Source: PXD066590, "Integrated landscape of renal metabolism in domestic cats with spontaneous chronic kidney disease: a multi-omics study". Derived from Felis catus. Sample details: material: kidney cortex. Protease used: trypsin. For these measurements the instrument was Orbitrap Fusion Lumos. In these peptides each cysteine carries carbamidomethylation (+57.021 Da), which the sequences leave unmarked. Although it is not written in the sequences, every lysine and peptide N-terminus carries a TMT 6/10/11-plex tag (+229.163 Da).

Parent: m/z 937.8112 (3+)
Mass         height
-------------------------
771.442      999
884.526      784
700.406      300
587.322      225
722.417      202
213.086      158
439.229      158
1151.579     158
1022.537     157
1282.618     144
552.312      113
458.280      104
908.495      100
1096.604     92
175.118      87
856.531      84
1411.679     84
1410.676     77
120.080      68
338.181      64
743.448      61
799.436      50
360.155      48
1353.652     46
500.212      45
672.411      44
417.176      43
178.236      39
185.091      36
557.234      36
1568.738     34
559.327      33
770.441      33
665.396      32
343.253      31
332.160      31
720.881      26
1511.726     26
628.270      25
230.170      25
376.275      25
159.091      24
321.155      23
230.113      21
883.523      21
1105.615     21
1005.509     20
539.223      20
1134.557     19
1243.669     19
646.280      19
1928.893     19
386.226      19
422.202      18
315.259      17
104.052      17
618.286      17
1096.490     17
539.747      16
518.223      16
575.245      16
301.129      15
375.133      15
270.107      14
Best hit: LDEIAIPDFGTGAMENWGLITYR
Est. probability: 0.99
Modified residues: only the fixed ones
Chemical formula: C125[13C]4H196N29[15N]O38S
Calculated mass: 2810.4152 Da
Mass error: -1.2 ppm
Bond coverage: 21 of 22
Source protein: Aminopeptidase (ENPEP, A0ABI7YXB6)
Protein's organism: Felis catus
Interpreted peaks:
M immonium	104.052
F immonium	120.080
W immonium	159.091
y1	175.118
PD-CO internal	185.091
PD internal	213.086
TGA internal	230.113
intact tag	230.170
NW internal	301.129
a1	315.259
y2-NH3	321.155
y2	338.181
b1	343.253
PDF internal	360.155
MEN internal	375.133
PDFG internal	417.176
y3-NH3	422.202
y3	439.229
b2	458.280
PDFGT internal	518.223
y4	552.312
a3	559.327
PDFGTG internal	575.245
b3	587.322
y5	665.396
a4	672.411
b4	700.406
y6	722.417
a5	743.448
b5	771.442
a6	856.531
b6	884.526
y7	908.495
y8-NH3	1005.509
y8	1022.537
b8	1096.604
y9-NH3	1134.557
y9	1151.579
b9	1243.669
y10	1282.618
y11	1353.652
y12	1410.676
y12 isotope	1411.679
y13	1511.726
y14	1568.738